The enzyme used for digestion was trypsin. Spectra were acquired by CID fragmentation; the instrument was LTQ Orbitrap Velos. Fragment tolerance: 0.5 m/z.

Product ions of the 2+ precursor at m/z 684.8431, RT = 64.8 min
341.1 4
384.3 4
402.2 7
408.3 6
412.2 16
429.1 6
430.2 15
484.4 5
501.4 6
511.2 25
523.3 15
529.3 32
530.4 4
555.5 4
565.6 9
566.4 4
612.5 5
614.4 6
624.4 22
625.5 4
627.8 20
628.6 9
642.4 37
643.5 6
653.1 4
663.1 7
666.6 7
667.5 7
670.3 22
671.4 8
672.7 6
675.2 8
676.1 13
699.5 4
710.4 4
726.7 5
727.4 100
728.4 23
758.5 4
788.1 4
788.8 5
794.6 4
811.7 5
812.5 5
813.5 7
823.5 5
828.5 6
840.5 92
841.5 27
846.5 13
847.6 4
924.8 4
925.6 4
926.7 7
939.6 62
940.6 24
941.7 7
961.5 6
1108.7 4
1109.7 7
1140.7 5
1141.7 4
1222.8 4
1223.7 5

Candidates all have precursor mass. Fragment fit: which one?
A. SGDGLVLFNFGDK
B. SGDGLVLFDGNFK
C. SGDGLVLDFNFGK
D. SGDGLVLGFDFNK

Answer: D
Matched ions (b and y): 10 for A, 12 for B, 10 for C and 17 for D.

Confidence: 99%
Explained peaks: y(3) +FNK 408.3, y(4) +D 523.3, y(5) +F 670.3, y(6) +G 727.4, y(7) +L 840.5, y(8) +V 939.6, y(10) +GL 1109.7, y(10)^2 555.5, b(5) 430.2, b(6) +V 529.3, b(7) +L 642.4, b(8) +G 699.5, b(9) +F 846.5, b(10) +D 961.5, b(11) +F 1108.7, y(6)-NH3 710.4, y(7)-NH3 823.5, b(5)-H2O 412.2, b(6)-H2O 511.2, b(7)-H2O 624.4, b(9)-H2O 828.5, a(5) 402.2, a(7) 614.4, prec-H2O^2 676.1, b(6)+i 530.4, b(7)-H2O+i 625.5, b(7)+i 643.5, y(5)+i 671.4, y(6)+i 728.4, y(7)+i 841.5, b(9)+i 847.6, y(8)+i 940.6